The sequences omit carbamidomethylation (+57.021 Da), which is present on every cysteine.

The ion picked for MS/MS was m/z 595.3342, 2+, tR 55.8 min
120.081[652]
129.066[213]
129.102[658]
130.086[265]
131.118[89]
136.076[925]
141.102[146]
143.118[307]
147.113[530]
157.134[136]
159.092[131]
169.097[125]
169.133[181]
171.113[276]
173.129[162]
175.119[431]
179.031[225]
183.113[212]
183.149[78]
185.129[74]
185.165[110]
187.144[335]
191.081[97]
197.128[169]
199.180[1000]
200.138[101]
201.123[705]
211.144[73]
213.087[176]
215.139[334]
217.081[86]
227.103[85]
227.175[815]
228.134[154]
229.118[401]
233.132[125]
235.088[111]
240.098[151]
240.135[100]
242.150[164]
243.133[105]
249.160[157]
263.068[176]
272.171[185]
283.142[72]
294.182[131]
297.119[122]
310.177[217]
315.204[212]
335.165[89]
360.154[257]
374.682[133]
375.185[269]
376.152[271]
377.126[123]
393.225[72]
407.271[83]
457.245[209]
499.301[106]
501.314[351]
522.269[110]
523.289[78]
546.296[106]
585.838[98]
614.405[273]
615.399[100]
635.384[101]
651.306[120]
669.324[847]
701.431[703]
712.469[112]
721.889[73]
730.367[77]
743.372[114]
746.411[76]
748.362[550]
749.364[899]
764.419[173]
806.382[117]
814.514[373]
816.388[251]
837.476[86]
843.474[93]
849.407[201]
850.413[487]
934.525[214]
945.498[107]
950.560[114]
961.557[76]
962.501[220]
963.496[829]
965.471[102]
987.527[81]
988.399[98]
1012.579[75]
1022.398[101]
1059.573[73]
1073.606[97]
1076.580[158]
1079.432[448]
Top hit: LDM(+15.99)LSLGGIVR
Est. probability: 0.99
Alternatives: nothing close
Chemical formula: C51H92N14O16S
Calculated mass: 1188.6536 Da
Share of listed intensity explained: 16%
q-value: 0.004
Order taken from the database: G7-V10
Marked peaks: 175.12 [y1]; 201.12 [a2]; 229.12 [b2]; 376.15 [b3]; 501.31 [y5]; 614.41 [y6]; 701.43 [y7]; 814.51 [y8]; 961.56 [y9]; 1012.58 [y10-CH4SO]; 1076.58 [y10]

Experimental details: The sample: organism: Metallosphaera javensis and Candidatus Micrarchaeota ARM-1; material: whole cells; treatment: co-culture with symbiont ARM-1. Proteins were proteolysed with trypsin. Instrument used: Orbitrap Exploris 480. Fragmentation used: HCD.